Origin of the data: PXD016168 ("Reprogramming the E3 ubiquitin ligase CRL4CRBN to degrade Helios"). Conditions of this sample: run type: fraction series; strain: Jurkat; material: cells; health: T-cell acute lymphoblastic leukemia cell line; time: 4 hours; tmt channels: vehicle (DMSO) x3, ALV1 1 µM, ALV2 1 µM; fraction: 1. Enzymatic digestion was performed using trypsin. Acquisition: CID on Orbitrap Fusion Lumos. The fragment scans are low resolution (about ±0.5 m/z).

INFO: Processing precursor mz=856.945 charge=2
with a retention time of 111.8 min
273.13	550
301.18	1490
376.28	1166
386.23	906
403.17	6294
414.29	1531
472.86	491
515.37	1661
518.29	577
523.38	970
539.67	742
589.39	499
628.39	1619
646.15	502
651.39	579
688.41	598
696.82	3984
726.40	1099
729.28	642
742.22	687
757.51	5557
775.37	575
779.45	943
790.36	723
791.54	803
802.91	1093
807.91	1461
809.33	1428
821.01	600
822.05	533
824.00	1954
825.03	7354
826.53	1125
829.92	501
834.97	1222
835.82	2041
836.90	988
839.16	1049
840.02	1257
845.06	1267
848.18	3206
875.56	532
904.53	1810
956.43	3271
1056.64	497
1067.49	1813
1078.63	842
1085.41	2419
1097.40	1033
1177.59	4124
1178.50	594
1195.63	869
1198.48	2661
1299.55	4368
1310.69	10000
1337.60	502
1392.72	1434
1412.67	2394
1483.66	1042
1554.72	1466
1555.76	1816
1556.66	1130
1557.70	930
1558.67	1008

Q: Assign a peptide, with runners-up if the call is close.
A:
1. [TMT6plex]-AITLEFYQDGNGR (0.99)

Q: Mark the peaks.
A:
273.13	a1
301.18	b1
386.23	a2
403.17	y4
414.29	b2
515.37	b3
518.29	y5
628.39	b4
646.15	y6
757.51	b5
809.33	y7
848.18	prec-H2O^2+
904.53	b6
956.43	y8
1067.49	b7
1085.41	y9
1177.59	b8-H2O
1178.50	b8-H2O M+1
1195.63	b8
1198.48	y10
1299.55	y11
1310.69	b9
1412.67	y12

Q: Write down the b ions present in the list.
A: b1, b2, b3, b4, b5, b6, b7, b8 and b9.

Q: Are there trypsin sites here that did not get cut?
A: No missed cleavages.